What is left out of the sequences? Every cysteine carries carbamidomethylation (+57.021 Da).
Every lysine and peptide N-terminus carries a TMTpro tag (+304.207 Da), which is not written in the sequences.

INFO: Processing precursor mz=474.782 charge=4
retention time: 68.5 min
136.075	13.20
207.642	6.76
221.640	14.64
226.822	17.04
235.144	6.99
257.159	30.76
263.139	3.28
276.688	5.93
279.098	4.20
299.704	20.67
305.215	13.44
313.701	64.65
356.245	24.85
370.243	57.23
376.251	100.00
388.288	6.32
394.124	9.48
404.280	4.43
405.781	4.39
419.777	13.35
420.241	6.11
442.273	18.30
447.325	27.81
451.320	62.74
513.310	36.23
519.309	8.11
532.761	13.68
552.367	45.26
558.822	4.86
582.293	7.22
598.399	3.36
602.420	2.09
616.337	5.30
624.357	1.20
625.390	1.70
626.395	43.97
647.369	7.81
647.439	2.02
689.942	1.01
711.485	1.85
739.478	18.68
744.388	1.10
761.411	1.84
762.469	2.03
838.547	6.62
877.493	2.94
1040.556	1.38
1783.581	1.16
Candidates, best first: {"HALIVYDDLTK": "99%"}
PTMs: only the fixed ones | Formula: C75[13C]14H144N16[15N]4O24 | Calculated monoisotopic mass: 1895.1013 Da | Intensity explained: 65% | Cleavages seen: 9 of 10 | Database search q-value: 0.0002 | Protein: ATP synthase subunit alpha (atpA, Q6MGM5)
Marked peaks: [(136.075, "immonium Y"), (221.640, "b(1)++"), (235.144, "internal VY-CO"), (257.159, "b(2)++"), (263.139, "internal VY"), (276.688, "y(2)++"), (279.098, "internal YD"), (305.215, "cleaved tag"), (313.701, "b(3)++"), (370.243, "b(4)++"), (394.124, "internal YDD"), (419.777, "b(5)++"), (442.273, "b(1)"), (451.320, "y(1)"), (513.310, "b(2)"), (552.367, "y(2)"), (558.822, "b(7)++"), (598.399, "a(3)"), (616.337, "b(8)++"), (626.395, "b(3)"), (647.439, "y(3)-H2O"), (711.485, "a(4)"), (739.478, "b(4)"), (762.469, "y(4)-H2O"), (838.547, "b(5)"), (877.493, "y(5)-H2O"), (1040.556, "y(6)-H2O")]

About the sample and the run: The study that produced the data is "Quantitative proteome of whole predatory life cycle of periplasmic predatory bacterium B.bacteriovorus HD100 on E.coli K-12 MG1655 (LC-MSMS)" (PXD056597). Species of origin: Bdellovibrio bacteriovorus HD100. Recorded for this sample: strain: HD100 and K-12 MG1655; material: cell pellet; genotype: wild type; medium: Ca/HEPES buffer. The enzyme used for digestion was trypsin. Data were collected on Orbitrap Fusion Lumos.